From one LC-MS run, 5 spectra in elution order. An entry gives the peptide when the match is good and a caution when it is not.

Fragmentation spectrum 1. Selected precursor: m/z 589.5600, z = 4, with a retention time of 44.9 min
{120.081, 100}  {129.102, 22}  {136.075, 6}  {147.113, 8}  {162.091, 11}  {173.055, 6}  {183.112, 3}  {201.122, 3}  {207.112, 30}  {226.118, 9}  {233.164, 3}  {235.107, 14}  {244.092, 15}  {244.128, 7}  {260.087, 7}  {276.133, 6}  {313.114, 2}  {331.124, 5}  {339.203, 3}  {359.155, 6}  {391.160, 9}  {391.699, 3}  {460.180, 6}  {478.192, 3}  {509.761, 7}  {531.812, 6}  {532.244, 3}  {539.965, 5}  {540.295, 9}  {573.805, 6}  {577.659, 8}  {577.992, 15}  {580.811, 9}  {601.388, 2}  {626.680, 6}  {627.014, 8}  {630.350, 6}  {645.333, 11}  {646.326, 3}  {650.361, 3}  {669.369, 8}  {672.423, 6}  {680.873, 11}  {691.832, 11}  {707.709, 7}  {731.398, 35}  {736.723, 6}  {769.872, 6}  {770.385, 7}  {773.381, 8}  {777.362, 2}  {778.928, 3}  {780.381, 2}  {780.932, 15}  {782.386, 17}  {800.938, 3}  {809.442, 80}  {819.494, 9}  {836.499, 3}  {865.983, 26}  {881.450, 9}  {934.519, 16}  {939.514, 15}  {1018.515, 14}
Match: FSDGAFLGVTTLKHVHLENNR
Assignment confidence: 99%
Molecular formula: C105H163N31O31 | Calculated mass: 2354.2131 Da | Intensity explained: 75% | Cleavages seen: 16 of 20 | Protein: Chondroadherin (CHAD, O15335) | Order not fixed by the main ion series: D3-G4, E18-R21
Matched peaks: immonium F (120.081) | y14 2+ (809.442) | y12 2+ (731.398) | a2 (207.112) | y15 2+ (865.983) | y6 (782.386) | y15 3+ 13C (577.992) | y16 2+ (939.514) | internal-EN (244.092) | y13 2+ (780.932) | b2 (235.107) | y8 (1018.515) | y11 2+ (680.873) | y5 (645.333) | y14 3+ 13C (540.295) | internal-DGAF (391.160) | y7 (881.450) | y16 3+ 13C (627.014) | y15 3+ (577.659) | y19 3+ (707.709) | y8 2+ (509.761) | internal-SDG (260.087) | y20 3+ (736.723) | internal-DG (173.055) | y16 3+ (626.680) | y9 2+ (573.805) | internal-GAF (276.133) | y10 2+ (630.350) | b5-H2O (460.180) | y14 3+ (539.965) | internal-SDGA (331.124) | internal-VT (201.122) | y17 3+ (650.361) | internal-VT-H2O (183.112) | b5 (478.192) | y6 2+ (391.699) | y4 (532.244) | y14-NH3 2+ (800.938) | b8-H2O (777.362)

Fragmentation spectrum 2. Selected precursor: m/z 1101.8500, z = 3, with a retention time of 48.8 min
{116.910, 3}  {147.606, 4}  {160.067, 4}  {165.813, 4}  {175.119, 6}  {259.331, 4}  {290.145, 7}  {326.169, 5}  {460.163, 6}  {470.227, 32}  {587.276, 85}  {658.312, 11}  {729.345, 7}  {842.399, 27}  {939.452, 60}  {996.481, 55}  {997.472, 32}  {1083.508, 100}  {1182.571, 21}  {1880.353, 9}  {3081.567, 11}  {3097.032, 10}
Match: NQDEINKNVMSAFGLTDDQVSGPPSAPAEDR as its M+1 isotope
Assignment confidence: 80%
Alternatives: something unlisted (confidence 20%)
Matched peaks: y11 (1083.508) | y5 (587.276) | y9 (939.452) | y10 (996.481) | y9 2+ (470.227) | b7 (842.399) | y12 (1182.571) | y6 (658.312) | y2 (290.145) | internal-TDDQ (460.163) | y1 (175.119)

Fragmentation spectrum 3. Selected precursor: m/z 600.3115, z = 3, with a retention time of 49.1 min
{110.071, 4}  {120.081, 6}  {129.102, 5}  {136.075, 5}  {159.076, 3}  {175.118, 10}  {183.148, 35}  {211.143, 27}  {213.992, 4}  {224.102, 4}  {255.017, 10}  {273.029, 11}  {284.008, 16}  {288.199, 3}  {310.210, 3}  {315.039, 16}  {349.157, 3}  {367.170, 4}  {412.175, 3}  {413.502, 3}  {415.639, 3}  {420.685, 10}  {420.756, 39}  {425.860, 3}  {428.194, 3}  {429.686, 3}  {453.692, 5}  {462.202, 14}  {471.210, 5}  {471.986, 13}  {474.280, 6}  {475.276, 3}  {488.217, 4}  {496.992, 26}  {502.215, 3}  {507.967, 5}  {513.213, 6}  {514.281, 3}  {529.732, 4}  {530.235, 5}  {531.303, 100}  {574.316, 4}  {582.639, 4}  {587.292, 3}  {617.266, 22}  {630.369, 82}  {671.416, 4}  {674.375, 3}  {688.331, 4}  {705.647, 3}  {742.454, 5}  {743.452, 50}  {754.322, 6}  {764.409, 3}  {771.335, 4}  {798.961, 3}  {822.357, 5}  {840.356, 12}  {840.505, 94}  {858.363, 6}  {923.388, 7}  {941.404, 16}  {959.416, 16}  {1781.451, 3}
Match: QTHYSPGSTPLVGWLR
Assignment confidence: 99%
Molecular formula: C82H123N23O23 | Calculated mass: 1797.9162 Da | Intensity explained: 72% | Cleavages seen: 12 of 15 | Protein: Snurportin-1 (SNUPN, O95149) | Order not fixed by the main ion series: Q1-H3, P6-G7
Matched peaks: y4 (531.303) | y7 (840.505) | y5 (630.369) | y6 (743.452) | y7 2+ (420.756) | internal-PL-CO (183.148) | internal-PL (211.143) | b5 (617.266) | b9-H2O (941.404) | b9 (959.416) | b8-H2O (840.356) | b8-H2O 2+ (420.685) | y1 (175.118) | b4-NH3 (513.213) | y3 (474.280) | b8 (858.363) | immonium Y (136.075) | b9-H2O 2+ (471.210) | b4 (530.235) | b7 (771.335) | immonium H (110.071) | b3 (367.170) | internal-PLV (310.210) | b8 2+ (429.686) | b3-H2O (349.157) | y2 (288.199)

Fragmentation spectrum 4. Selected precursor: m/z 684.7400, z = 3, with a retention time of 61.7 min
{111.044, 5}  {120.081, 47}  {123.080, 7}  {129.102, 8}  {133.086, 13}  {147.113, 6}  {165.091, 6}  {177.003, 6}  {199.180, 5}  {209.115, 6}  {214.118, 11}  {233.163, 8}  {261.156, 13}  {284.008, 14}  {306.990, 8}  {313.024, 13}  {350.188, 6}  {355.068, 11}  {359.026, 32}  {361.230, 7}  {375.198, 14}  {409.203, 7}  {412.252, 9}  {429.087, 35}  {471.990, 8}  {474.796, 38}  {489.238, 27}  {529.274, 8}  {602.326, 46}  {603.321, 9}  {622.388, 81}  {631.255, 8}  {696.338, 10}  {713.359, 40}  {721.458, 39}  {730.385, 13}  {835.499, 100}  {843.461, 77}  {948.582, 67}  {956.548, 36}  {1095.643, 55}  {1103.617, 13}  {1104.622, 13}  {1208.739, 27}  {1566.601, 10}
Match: [Acetyl]-GLLSPLVNLFILQLNNNK
Assignment confidence: 90%
Molecular formula: C95H158N24O26 | Calculated mass: 2051.1779 Da | Intensity explained: 35% | Cleavages seen: 9 of 17 | Protein: Chondroadherin (CHAD, O15335) | Order not fixed by the main ion series: G1-L9
Matched peaks: y7 (843.461) | immonium F (120.081) | y5 (602.326) | y6-NH3 (713.359) | y8 (956.548) | y4 (489.238) | y3 (375.198) | y6 (730.385) | y9 13C (1104.622) | y9 (1103.617) | y2 (261.156) | y1-H2O (129.102) | y1 (147.113)

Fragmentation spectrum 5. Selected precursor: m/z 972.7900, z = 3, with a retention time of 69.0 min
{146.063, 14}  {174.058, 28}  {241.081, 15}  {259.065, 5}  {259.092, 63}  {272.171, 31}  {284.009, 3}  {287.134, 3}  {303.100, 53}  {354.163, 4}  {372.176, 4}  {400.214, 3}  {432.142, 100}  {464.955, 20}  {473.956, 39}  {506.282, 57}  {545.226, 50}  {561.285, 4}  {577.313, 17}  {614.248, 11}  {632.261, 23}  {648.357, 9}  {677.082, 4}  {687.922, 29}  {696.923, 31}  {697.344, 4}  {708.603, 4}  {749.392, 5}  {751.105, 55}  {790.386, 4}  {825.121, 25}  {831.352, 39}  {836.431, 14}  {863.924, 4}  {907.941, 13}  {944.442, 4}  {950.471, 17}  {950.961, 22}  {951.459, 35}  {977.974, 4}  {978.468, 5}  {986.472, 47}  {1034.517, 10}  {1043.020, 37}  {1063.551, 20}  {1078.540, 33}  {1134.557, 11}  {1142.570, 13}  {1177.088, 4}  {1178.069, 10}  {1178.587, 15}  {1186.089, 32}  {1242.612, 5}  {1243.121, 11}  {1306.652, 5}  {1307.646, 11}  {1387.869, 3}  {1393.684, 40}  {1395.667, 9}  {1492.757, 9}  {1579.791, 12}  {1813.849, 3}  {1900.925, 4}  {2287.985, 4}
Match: [Carbamyl]-MEELSQALASSFSVSQDLNSTAAPHPR
Assignment confidence: 99%
Molecular formula: C122H194N36O45S | Calculated mass: 2915.3719 Da | Intensity explained: 44% | Cleavages seen: 22 of 26 | Protein: Snurportin-1 (SNUPN, O95149) | Order not fixed by the main ion series: M1-E3, P24-H25, P26-R27
Matched peaks: y4 (506.282) | y19 2+ (986.472) | y13 (1393.684) | y20 2+ (1043.020) | y18 2+ 13C (951.459) | y21 2+ (1078.540) | y23 2+ (1186.089) | y2 (272.171) | y18 2+ (950.961) | y10 (1063.551) | y5 (577.313) | y9 (950.471) | y11 (1178.587) | y8 (836.431) | y22 2+ (1142.570) | y15 (1579.791) | y24 2+ 13C (1243.121) | y20-NH3 2+ (1034.517) | y6 (648.357) | y14 (1492.757) | y12 (1306.652) | y7 (749.392) | y24 2+ (1242.612) | y19-NH3 2+ 13C (978.468) | y15 2+ (790.386) | y18 (1900.925) | y13 2+ (697.344) | y16 2+ (863.924) | y23-H2O 2+ (1177.088) | internal-EEL-H2O (354.163) | internal-EEL (372.176) | y19-NH3 2+ (977.974) | internal-SQA (287.134) | y17 (1813.849)

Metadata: The sample analysed here came from Homo sapiens. Digestion of the proteins employed trypsin. Fragmentation technique: HCD.